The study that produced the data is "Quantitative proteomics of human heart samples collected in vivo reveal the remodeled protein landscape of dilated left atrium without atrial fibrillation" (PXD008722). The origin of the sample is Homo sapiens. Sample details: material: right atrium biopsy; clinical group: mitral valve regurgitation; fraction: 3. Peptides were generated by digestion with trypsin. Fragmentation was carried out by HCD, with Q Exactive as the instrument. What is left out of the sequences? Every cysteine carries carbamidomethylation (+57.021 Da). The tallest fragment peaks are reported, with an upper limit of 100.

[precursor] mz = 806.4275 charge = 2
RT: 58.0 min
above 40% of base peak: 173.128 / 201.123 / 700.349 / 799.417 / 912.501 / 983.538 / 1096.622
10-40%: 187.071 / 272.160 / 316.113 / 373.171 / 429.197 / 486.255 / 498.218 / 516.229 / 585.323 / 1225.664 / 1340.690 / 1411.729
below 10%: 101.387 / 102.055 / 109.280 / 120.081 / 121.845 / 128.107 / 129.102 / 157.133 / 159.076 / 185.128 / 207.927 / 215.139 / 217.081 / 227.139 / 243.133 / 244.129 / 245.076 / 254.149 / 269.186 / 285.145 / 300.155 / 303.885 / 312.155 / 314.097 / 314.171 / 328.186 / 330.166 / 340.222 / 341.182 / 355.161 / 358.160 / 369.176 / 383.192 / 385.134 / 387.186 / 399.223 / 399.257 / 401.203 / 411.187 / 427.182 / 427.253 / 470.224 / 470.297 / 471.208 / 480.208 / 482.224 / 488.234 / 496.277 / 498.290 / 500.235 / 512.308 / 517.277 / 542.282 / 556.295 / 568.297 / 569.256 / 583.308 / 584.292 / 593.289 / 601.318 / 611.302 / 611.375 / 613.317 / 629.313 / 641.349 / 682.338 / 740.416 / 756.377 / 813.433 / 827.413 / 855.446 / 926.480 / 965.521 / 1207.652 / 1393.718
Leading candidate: SLADELALVDVLED[-18.0106]K, probability 85%
Mods: dehydration on D14
Molecular formula: C71H118N16O26
Monoisotopic mass: 1610.8403 Da
Bonds covered: 12 of 14
Protein: L-lactate dehydrogenase B chain (LDHB, P07195)
Organism: Homo sapiens
Order taken from the database: S1-L2, D14-K15
Peak assignments: 983.54 y9+ | 173.13 a2+ | 912.50 b9+ | 201.12 b2+ | 799.42 y7+ | 1096.62 y10+ | 700.35 b7+ | 1411.73 y13+ | 1340.69 y12+ | 486.26 y4+ | 585.32 y5+ | 1225.66 y11+ | 373.17 y3+ | 316.11 internal ADE | 498.22 b5-H2O+ | 429.20 internal LADE | 272.16 b3+ | 516.23 b5+ | 187.07 internal AD | 387.19 b4+ | 245.08 internal DE | 358.16 internal DEL | 682.34 b7-H2O+ | 611.30 b6-H2O+ | 244.13 y2+ | 629.31 b6+ | 399.22 internal ALVD | 369.18 b4-H2O+ | 355.16 y3-H2O+ | 314.17 internal ELA | 427.25 internal ELAL | 300.16 internal LAD | 243.13 internal EL | 328.19 internal LVD | 254.15 b3-H2O+ | 1207.65 y11-H2O+ | 185.13 internal LA | 102.06 imm. E | 129.10 y1-H2O+ | 488.23 a5+ | 159.08 internal AD-CO | 601.32 a6+ | 1393.72 y13-H2O+ | 568.30 y5-NH3+ | 215.14 internal EL-CO | 217.08 internal DE-CO | 157.13 internal LA-CO | 965.52 y9-H2O+ | 813.43 b8+